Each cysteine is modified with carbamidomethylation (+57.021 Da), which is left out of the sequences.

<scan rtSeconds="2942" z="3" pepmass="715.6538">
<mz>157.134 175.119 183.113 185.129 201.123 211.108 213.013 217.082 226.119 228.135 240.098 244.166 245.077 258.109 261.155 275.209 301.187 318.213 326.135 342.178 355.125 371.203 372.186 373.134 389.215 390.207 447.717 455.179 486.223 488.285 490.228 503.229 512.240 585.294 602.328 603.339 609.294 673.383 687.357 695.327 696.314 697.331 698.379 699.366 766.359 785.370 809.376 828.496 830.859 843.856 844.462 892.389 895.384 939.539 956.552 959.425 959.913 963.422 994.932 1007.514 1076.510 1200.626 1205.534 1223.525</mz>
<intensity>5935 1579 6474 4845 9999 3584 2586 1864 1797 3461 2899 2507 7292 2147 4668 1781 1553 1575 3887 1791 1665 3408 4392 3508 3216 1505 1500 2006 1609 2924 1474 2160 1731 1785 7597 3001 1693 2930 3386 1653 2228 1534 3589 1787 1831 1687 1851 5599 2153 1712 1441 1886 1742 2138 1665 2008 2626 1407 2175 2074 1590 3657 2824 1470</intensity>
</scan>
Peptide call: LAEQAERYDEMAECMK[Carbamyl]K
Certainty: 25%
Competing matches: LAEQAERYDEMAECMKK[Carbamyl] (confidence 5%)
Peak assignments (first sequence):
  318.213 y2
  609.294 y4
  809.376 y6
  185.129 b2
  1076.510 b9
  1205.534 b10
  301.187 y2-NH3
  843.856 y13-NH3 2+
  157.134 a2

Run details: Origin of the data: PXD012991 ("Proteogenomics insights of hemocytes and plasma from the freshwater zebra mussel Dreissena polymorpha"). Derived from Dreissena polymorpha. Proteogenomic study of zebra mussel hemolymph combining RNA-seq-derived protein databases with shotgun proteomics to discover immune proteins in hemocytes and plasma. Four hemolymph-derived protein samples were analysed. Proteins run briefly into SDS-PAGE, excised as a single band, trypsin digested; peptides analysed by LC-MS/MS on a Q Exactive HF. Digested with trypsin.